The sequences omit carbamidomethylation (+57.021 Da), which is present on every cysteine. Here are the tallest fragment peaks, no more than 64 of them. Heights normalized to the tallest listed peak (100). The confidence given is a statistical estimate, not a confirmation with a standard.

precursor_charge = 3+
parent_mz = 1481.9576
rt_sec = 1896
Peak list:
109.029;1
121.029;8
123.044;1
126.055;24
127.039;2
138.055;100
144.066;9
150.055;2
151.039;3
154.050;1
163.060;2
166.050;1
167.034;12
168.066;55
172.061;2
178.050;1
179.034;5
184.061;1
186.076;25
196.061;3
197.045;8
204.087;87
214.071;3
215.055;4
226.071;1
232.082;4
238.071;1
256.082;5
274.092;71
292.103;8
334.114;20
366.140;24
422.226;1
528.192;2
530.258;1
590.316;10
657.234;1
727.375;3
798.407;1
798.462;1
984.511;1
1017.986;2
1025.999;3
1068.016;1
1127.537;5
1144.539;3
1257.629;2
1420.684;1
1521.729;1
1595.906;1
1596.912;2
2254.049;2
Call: SSLNQTYICSVAHPASSTK carrying about 2393 Da of N-glycan of unsettled composition (prob. 90%)
Precursor neutral mass: 4442.851 Da
Assignments: 138.06 HexNAc fragment oxonium, 144.07 HexNAc fragment oxonium, 168.07 HexNAc-2H2O oxonium, 186.08 HexNAc-H2O oxonium, 204.09 HexNAc oxonium, 274.09 NeuAc-H2O oxonium, 292.10 NeuAc oxonium, 366.14 HexHexNAc oxonium, 422.23 y4, 528.19 Hex2HexNAc oxonium, 530.26 b5, 590.32 y6, 657.23 HexHexNAcNeuAc oxonium, 727.38 y7, 798.41 y8, 984.51 y10, 1026.00 Y0 2+, 1144.54 y11, 1257.63 y12, 1420.68 y13, 1521.73 y14, 2254.05 Y1

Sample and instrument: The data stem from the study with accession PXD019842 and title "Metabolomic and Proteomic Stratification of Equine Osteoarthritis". Species: Equus caballus. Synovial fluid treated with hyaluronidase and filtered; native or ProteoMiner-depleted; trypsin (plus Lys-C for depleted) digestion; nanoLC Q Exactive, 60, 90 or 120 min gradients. Sample details: material: synovial fluid; extract: native (no depletion). The sample was digested using trypsin. Recorded on Q Exactive.